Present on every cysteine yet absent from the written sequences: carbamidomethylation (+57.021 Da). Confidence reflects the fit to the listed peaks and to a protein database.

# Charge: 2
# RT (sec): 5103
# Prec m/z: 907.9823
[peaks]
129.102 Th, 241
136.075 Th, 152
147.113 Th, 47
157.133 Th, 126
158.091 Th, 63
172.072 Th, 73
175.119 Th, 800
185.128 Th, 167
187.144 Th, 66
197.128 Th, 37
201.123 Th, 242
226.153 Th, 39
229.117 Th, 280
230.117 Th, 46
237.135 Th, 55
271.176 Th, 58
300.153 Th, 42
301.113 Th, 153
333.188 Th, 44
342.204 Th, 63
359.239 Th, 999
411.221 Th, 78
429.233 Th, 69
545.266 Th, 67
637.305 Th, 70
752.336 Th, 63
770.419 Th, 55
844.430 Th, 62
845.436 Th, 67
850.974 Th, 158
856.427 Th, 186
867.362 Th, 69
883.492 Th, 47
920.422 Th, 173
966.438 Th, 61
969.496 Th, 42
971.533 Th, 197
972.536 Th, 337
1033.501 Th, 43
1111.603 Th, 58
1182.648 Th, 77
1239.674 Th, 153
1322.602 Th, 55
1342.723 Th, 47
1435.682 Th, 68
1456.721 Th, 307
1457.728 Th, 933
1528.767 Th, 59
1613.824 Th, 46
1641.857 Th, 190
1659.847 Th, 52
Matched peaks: y3 359.239, y1 175.119, b14 1456.721, b2 229.117, a2 201.123, y9 971.533, int AL 185.128, int AL-CO 157.133, b4-H2O 411.221, b4 429.233, b8 iso1 845.436, b3 342.204, y1-NH3 158.091, b8 844.430, b11 1111.603, y2-NH3 271.176, int DAL 300.153, int PV 197.128
First choice: DIISMGARPVAVMDALR (90%)
Modified residues: none
Intensity explained: 48%
Backbone bonds with an ion: 7 of 16
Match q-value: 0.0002
Protein: Phosphoribosylformylglycinamidine synthase subunit PurL (purL, A0AAJ5VBL7)
Protein positions: 138-154
Precursor neutral mass: 1813.950 Da

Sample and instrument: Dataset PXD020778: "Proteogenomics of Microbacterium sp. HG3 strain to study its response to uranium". The sample under study is from Microbacterium sp. Recorded for this sample: strain: HG3. Enzyme used for proteolysis: trypsin. Mass spectrometer: Q Exactive HF.